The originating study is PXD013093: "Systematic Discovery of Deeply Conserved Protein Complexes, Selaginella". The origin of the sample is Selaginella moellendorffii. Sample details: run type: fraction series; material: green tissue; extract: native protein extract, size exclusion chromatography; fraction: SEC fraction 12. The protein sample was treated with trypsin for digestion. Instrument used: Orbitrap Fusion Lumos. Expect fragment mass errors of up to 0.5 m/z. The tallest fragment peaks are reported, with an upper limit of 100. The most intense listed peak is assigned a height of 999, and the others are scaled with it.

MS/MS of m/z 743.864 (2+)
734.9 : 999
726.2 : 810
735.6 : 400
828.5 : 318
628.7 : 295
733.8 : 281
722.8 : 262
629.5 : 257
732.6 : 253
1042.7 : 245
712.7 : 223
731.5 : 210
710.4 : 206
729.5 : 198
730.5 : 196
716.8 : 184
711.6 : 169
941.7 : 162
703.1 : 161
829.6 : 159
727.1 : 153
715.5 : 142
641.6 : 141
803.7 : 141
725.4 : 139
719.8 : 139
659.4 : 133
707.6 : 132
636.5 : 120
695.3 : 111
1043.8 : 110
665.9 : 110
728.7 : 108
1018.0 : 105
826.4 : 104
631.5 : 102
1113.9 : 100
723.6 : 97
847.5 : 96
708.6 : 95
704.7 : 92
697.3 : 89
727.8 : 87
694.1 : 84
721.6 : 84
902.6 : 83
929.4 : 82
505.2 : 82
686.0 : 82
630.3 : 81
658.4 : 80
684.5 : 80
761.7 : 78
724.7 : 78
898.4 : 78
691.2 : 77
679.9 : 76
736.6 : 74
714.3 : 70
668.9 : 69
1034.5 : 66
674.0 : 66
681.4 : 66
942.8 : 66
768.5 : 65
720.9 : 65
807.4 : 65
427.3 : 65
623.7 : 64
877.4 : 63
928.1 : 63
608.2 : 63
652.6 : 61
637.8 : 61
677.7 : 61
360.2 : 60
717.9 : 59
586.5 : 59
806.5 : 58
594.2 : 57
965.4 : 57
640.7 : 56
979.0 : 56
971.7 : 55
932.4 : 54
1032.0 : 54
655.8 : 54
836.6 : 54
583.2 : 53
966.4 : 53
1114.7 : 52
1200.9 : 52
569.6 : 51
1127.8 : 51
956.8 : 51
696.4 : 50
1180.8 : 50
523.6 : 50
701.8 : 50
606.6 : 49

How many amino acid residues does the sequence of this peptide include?
Its length is 16 residues.

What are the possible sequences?
#1 AGTGSATLSM(+15.99)AYAAAK (0.99)

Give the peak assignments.
734.9,p-H2O++
828.5,y8
629.5,y13++
1042.7,y10
941.7,y9
829.6,y8 M+1
659.4,b8
1043.8,y10 M+1
942.8,y9 M+1
427.3,b6-H2O
360.2,y4
1127.8,b12
1180.8,b13-H2O
523.6,y5

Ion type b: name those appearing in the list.
b8 and b12.

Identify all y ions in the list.
y4, y5, y8, y9, y10 and y13.

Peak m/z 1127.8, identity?
m/z 1127.8 = b12; the first 12 residues (AGTGSATLSMAY), charge 1+.